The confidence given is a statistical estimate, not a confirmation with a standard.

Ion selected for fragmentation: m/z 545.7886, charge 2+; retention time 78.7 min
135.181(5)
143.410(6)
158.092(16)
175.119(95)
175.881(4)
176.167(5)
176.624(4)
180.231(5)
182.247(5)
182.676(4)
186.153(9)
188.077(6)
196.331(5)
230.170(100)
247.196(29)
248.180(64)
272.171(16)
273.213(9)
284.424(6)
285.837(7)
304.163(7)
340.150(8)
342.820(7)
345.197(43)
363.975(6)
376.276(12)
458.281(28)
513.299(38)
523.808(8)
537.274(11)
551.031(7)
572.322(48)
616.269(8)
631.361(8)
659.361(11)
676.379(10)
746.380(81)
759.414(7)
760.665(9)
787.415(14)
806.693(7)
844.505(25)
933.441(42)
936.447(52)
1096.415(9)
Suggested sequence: (tmt)-DLNSQER
Match confidence: 98%
Modifications: a TMT 6/10/11-plex tag on the N-terminus; Elemental formula: C41[13C]4H76N13[15N]O17; Theoretical neutral mass: 1089.5617 Da; Mass error: +0.8 ppm; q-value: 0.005; Protein match: Zinc finger protein 106 (ZNF106, Q9H2Y7); Species: Homo sapiens
Matched peaks: 158.092 (y1-NH3), 175.119 (y1), 230.170 (cleaved tag), 304.163 (y2), 345.197 (b1), 458.281 (b2), 537.274 (parent-NH3²⁺), 572.322 (b3), 616.269 (y5-NH3), 631.361 (a4), 659.361 (b4), 746.380 (y6), 787.415 (b5)

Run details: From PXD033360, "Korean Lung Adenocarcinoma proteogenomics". In terms of species, the sample is from Homo sapiens. Sample details: material: lung tissue; clinical group: never-smoker lung adenocarcinoma without EGFR or ALK alteration; extract: tryptic peptides, high-pH reversed-phase fraction, global proteome; fraction: 14. Cleavage enzyme: trypsin. Mass spectrometer: Q Exactive. Fragmentation method: HCD.